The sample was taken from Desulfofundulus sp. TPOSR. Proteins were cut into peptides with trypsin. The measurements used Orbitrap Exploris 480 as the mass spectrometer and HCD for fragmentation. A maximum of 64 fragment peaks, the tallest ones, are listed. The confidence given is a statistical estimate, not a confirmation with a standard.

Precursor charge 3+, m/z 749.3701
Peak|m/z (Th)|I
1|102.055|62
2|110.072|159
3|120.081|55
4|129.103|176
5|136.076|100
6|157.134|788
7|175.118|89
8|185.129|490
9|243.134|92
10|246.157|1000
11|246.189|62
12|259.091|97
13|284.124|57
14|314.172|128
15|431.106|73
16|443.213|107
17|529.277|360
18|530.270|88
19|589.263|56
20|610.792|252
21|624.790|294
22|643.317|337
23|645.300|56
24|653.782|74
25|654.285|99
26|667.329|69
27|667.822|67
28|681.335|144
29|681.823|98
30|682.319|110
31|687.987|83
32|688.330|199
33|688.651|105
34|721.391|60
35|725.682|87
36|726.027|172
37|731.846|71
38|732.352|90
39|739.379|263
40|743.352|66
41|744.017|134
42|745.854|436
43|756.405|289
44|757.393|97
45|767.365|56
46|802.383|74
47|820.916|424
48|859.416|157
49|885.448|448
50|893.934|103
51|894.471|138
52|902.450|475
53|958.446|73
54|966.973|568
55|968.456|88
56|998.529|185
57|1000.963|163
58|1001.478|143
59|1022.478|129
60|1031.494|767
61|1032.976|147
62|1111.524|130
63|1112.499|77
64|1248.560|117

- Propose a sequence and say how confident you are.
  ALEEYYGREHLEINPADAR
Certainty: 99%

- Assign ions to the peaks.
  102.055: immonium E, 110.072: immonium H, 136.076: immonium Y, 157.134: a2, 175.118: y1, 185.129: b2, 243.134: internal LE, 246.157: y2, 259.091: internal EE, 284.124: internal PAD, 314.172: b3, 443.213: b4, 529.277: y5, 624.790: b10++, 643.317: y6, 681.335: b11++, 739.379: y13++, 743.352: parent-H2O+++, 745.854: b12++, 756.405: y7, 802.383: b13++, 820.916: y14++, 859.416: b14++, 885.448: y8, 893.934: y15-NH3++, 902.450: y15++, 958.446: y16-NH3++, 966.973: y16++, 998.529: y9, 1000.963: b17++, 1022.478: y17-H2O++, 1031.494: y17++, 1111.524: b9, 1248.560: b10

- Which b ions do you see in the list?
  b2, b3, b4, b9, b10, b11, b12, b13, b14 and b17.

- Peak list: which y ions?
  y1, y2, y5, y6, y7, y8, y9, y13, y14, y15, y16 and y17.

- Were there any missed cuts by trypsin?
  The peptide has 1, after R8.